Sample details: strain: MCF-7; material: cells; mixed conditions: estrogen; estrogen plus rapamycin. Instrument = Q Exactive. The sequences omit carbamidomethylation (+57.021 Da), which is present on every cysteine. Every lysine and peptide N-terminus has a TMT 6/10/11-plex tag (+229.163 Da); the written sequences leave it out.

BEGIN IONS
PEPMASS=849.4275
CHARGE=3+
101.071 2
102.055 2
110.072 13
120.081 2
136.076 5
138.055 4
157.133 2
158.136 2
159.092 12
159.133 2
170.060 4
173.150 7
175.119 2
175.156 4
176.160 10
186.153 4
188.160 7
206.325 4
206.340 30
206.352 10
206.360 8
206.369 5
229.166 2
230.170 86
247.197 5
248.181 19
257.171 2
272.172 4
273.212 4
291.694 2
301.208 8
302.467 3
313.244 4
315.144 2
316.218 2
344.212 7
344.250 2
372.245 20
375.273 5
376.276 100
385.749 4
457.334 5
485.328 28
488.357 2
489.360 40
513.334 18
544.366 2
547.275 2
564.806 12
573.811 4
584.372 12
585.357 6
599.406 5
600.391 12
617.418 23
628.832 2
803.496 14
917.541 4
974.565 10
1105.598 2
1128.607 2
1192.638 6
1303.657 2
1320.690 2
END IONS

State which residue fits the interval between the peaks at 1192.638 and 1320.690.
For a gap of 128.052, the match is glutamine (Q), with residue mass 128.059.

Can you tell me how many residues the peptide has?
Number of residues: 15.

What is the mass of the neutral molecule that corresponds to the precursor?
The expression (m/z − 1.00728) × 3 evaluates to 2545.261 Da.

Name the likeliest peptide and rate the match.
NKS(ph)NEDQSMGNWQIK
Assignment confidence: 99%

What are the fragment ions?
- 101.071: Imm-Q
- 102.055: Imm-E
- 159.092: Imm-W
- 230.170: intact tag
- 315.144: internal WQ
- 316.218: a(1)
- 344.212: b(1)
- 376.276: y(1)
- 385.749: b(3)-H3PO4 2+
- 489.360: y(2)
- 547.275: b(5)-H2O 2+
- 564.806: b(6)-H3PO4 2+
- 599.406: y(3)-H2O
- 600.391: y(3)-NH3
- 617.418: y(3)
- 628.832: b(7)-H3PO4 2+
- 803.496: y(4)
- 917.541: y(5)
- 974.565: y(6)
- 1105.598: y(7)
- 1128.607: b(6)-H3PO4
- 1192.638: y(8)
- 1303.657: y(9)-NH3
- 1320.690: y(9)

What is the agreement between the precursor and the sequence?
The theoretical m/z is 849.4274, which gives an error of +0.1 ppm.

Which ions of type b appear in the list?
b1.

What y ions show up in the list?
y1, y2, y3, y4, y5, y6, y7, y8 and y9.